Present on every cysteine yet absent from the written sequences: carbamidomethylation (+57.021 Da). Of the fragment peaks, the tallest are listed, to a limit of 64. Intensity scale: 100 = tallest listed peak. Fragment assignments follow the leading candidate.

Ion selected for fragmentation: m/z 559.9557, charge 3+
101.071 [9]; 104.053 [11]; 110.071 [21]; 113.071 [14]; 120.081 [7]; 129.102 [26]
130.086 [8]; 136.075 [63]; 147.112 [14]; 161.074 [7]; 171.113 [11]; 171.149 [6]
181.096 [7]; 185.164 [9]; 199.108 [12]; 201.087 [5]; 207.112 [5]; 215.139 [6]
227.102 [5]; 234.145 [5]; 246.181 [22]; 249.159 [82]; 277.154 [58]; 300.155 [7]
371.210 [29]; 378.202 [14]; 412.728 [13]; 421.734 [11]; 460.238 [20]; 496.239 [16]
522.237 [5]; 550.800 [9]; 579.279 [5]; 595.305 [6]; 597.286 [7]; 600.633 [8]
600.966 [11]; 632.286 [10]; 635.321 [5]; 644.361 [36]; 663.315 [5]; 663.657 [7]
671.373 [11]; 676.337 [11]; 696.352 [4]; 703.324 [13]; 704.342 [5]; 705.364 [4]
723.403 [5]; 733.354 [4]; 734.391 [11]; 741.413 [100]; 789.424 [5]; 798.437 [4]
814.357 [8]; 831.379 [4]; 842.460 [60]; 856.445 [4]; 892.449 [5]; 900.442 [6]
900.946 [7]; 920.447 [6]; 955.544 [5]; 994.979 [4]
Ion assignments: 147.11 [y1], 234.15 [y2], 460.24 [y4], 632.29 [y6], 703.32 [y7], 831.38 [y8], 733.35 [y13^2], 734.39 [b6], 129.10 [y1-H2O], 130.09 [y1-NH3], 814.36 [y8-NH3], 185.16 [a2], 101.07 [imm Q], 104.05 [imm M], 120.08 [imm F]
Top hit: VIKDFMIQAGDPESK (90%)
PTMs: none
Molecular formula: C74H120N18O24S
Calculated monoisotopic mass: 1676.8444 Da
Intensity explained: 17%
Backbone bonds with an ion: 8 of 14
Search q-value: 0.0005
Measured neutral mass: 1676.845 Da
Likely also present: YLTPPSVDVK/2 at m/z 559.81, with 246.18 [y2], 277.15 [b2], 378.20 [b3], 644.36 [y6], 741.41 [y7], 842.46 [y8], 955.54 [y9]

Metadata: Protease for the digest: trypsin. Data were collected with HCD fragmentation on Orbitrap Exploris 480.